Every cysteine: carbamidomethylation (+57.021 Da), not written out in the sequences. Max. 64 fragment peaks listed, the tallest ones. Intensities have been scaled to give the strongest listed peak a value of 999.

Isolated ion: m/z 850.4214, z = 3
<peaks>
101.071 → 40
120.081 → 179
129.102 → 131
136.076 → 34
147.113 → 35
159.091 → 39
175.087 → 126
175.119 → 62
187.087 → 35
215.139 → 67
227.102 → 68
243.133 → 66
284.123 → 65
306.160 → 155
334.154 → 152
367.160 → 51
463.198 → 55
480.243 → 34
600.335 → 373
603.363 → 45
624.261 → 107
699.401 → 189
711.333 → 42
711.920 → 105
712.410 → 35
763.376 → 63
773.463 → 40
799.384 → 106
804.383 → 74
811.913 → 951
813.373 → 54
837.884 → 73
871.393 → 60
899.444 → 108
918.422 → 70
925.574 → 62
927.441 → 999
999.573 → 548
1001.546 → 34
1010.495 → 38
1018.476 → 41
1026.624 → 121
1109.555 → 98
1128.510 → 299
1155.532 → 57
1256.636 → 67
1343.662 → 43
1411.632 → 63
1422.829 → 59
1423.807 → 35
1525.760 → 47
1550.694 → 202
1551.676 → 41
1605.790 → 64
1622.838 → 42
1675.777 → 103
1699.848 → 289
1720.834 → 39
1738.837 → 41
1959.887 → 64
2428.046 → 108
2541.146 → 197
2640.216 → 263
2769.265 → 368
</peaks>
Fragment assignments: immonium Q at 101.071; immonium W at 159.091; y1 at 175.119; internal-PPGD at 367.160; y5 at 603.363; internal-PPGDQE at 624.261; b13++ at 711.333; y14++ at 763.376; y7 at 773.463; b7 at 799.384; y15++ at 811.913; a8 at 899.444; b8 at 927.441; y9 at 999.573; y14 at 1525.760; b14 at 1550.694; y15-NH3 at 1605.790; y15 at 1622.838
Potential peptides:
* WRAGEQAQPPGDQEPEAVLAMLR, high, 90%
Precursor mass error: -2.7 ppm | Bonds covered: 8 of 22 | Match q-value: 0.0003 | Protein match: Integrator complex assembly factor BRAT1 (BRAT1, Q6PJG6) | Location: 755-777 | Neutral mass: 2548.242 Da

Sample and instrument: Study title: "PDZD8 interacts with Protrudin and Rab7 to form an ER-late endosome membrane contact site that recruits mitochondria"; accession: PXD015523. The analysed material came from Homo sapiens. Sample details: strain: HCT116; material: cells; treatment: DSP crosslinking; extract: immunoprecipitation, on-bead tryptic digest. The sample was digested using trypsin. MS used: Q Exactive Plus. Peaks come from MaxQuant's processed lists, in which most multiply charged fragments are given as 1+.